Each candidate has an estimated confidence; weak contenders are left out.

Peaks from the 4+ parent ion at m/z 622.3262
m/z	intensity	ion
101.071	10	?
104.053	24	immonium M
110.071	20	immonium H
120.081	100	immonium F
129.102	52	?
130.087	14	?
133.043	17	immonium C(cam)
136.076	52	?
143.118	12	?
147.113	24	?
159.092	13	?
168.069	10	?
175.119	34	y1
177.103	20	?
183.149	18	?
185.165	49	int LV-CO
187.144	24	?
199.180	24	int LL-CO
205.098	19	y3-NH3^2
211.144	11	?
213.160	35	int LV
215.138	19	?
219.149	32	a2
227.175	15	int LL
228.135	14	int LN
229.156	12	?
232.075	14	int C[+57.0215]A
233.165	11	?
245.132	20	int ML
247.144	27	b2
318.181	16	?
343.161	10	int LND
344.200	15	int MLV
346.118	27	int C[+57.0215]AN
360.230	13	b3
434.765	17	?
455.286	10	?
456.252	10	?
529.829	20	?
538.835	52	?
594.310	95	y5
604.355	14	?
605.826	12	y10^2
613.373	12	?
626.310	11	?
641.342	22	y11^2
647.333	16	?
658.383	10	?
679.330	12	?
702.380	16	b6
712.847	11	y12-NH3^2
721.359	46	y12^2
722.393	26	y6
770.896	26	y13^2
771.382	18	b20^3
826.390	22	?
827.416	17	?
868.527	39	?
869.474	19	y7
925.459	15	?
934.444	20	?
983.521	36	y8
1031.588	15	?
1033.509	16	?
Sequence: VFLLNDMLVC[+57.0215]ANINFKPANHR
How sure: 99%
Close rivals: none
Calculated monoisotopic mass: 2485.2722 Da
Intensity explained: 56%
Backbone bonds with an ion: 12 of 20
Protein match: Rho guanine nucleotide exchange factor 10-like protein (ARHGEF10L, Q9HCE6)
Taxon: Homo sapiens
Order not fixed by the main ion series: V1-F2, L4-D6, M7-L8, N12-I13, P17-H20
Likely interfering peptide: GFLVFAGC[+57.0215]LMK (2+), giving y1 147.113, b3 318.181, y6 679.330, y7 826.390, y8 925.459

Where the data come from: This sample is of Homo sapiens origin. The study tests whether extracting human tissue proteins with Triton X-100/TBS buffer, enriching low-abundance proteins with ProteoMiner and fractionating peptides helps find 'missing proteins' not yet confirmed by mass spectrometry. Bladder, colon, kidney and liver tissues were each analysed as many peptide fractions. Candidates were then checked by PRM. Sample conditions: material: liver tissue; method: LC-MS/MS, Q Exactive HF. The sample was digested using trypsin. Method used for fragmentation: HCD.